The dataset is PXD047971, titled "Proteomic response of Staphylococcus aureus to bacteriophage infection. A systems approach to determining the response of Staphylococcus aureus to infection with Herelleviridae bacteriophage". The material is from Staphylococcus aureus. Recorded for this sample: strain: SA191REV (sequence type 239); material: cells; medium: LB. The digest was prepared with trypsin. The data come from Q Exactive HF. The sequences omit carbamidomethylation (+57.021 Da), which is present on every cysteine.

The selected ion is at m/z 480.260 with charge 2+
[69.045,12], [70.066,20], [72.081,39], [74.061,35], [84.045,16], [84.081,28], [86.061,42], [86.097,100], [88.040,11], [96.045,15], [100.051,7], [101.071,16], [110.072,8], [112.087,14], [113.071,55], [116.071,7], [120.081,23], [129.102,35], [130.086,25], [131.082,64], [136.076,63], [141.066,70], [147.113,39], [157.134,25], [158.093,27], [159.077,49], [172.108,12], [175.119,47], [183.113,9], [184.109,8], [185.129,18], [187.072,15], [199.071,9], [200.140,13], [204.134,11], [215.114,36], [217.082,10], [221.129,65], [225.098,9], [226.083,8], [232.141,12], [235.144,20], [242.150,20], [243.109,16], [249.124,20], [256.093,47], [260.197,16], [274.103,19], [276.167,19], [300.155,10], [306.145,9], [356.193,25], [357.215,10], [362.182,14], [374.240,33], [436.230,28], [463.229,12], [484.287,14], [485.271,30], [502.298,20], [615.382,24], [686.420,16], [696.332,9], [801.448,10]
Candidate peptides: {"GTDALQNLK": 0.99}
Formula: C40H70N12O15
Monoisotopic mass: 958.5084 Da
Bonds covered: 7 of 8
Order taken from the database: G1-T2
Fragment annotation:
immonium T	74.061
immonium Q-17	84.045
immonium K-17	84.081
immonium L/I	86.097
immonium D	88.040
immonium Q	101.071
y1-18	129.102
y1-17	130.086
a2	131.082
b2-18	141.066
y1	147.113
b2	159.077
b3-18	256.093
y2	260.197
b3	274.103
DAL internal	300.155
LQN internal	356.193
y3-17	357.215
y3	374.240
y4-18	484.287
y4-17	485.271
y4	502.298
y5	615.382
y6	686.420
y7	801.448